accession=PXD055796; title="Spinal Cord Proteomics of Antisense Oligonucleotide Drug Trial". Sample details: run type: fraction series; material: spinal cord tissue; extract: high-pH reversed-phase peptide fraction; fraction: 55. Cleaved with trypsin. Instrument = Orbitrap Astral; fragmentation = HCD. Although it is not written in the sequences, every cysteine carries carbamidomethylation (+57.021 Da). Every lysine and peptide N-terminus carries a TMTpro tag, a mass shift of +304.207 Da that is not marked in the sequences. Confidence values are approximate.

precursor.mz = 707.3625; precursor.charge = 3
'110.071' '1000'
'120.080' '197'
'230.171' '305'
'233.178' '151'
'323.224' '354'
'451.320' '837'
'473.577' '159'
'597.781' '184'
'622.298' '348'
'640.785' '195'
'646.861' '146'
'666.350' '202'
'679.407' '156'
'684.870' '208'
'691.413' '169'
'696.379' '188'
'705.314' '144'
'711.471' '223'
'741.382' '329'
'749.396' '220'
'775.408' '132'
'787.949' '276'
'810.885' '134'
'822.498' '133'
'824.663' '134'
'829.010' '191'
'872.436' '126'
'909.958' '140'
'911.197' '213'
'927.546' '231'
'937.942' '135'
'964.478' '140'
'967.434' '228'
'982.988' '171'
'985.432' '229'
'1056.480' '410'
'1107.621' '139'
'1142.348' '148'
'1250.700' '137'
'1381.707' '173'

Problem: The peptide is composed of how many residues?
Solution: The peptide has 13 residues.

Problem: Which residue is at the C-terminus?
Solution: Lysine (K)

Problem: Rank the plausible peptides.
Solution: DDSFSEAHSEFLK (confidence 99%)

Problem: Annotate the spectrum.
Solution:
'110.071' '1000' [imm. H]
'120.080' '197' [imm. F]
'230.171' '305' [n/a]
'233.178' '151' [n/a]
'323.224' '354' [n/a]
'451.320' '837' [y1]
'473.577' '159' [n/a]
'597.781' '184' [n/a]
'622.298' '348' [b3]
'640.785' '195' [b9^2]
'646.861' '146' [n/a]
'666.350' '202' [n/a]
'679.407' '156' [n/a]
'684.870' '208' [n/a]
'691.413' '169' [n/a]
'696.379' '188' [n/a]
'705.314' '144' [b10^2]
'711.471' '223' [y3]
'741.382' '329' [y10-NH3^2]
'749.396' '220' [n/a]
'775.408' '132' [n/a]
'787.949' '276' [n/a]
'810.885' '134' [n/a]
'822.498' '133' [y4-H2O]
'824.663' '134' [n/a]
'829.010' '191' [n/a]
'872.436' '126' [n/a]
'909.958' '140' [n/a]
'911.197' '213' [n/a]
'927.546' '231' [y5]
'937.942' '135' [n/a]
'964.478' '140' [n/a]
'967.434' '228' [b6-H2O]
'982.988' '171' [n/a]
'985.432' '229' [b6]
'1056.480' '410' [b7]
'1107.621' '139' [n/a]
'1142.348' '148' [n/a]
'1250.700' '137' [n/a]
'1381.707' '173' [n/a]

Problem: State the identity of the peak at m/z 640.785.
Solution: m/z 640.785: b9^2, the first 9 residues (DDSFSEAHS), charge 2+.

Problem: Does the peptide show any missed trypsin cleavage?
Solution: The peptide contains none.